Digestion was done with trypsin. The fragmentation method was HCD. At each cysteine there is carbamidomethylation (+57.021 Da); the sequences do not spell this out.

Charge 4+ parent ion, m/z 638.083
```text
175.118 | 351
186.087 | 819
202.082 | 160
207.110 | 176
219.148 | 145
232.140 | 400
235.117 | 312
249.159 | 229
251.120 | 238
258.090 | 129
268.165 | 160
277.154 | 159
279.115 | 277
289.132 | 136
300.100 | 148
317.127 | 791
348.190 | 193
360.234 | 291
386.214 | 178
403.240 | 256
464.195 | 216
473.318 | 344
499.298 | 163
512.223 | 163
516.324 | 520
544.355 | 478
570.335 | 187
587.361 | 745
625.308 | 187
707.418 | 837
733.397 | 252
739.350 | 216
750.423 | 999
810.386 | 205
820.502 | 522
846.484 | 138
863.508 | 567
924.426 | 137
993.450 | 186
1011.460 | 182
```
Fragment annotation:
y6+ 750.423
b2+ 186.087
b3+ 317.127
y5+ 587.361
y7+ 863.508
y4+ 516.324
y2+ 232.140
y1+ 175.118
internal-PH 235.117
internal-MF 279.115
y3+ 403.240
y6-NH3+ 733.397
internal-MF-CO 251.120
internal-IY-CO 249.159
internal-PHYNLN 739.350
b4+ 464.195
internal-IYA 348.190
internal-PHYNL 625.308
y5-NH3+ 570.335
y3-NH3+ 386.214
y4-NH3+ 499.298
internal-PHYN 512.223
internal-NS 202.082
internal-IY 277.154
b3-NH3+ 300.100
y7-NH3+ 846.484
a3+ 289.132
Call: NAMFVPHYNLNANSIIYALK[Carbamyl]GR
Estimated probability: 20%
Could also be: NAMFVPHYNLNANSILYALK[Carbamyl]GR (20%); other (60%)
Leucine and isoleucine cannot be told apart here.
Neutral mass: 2548.303 Da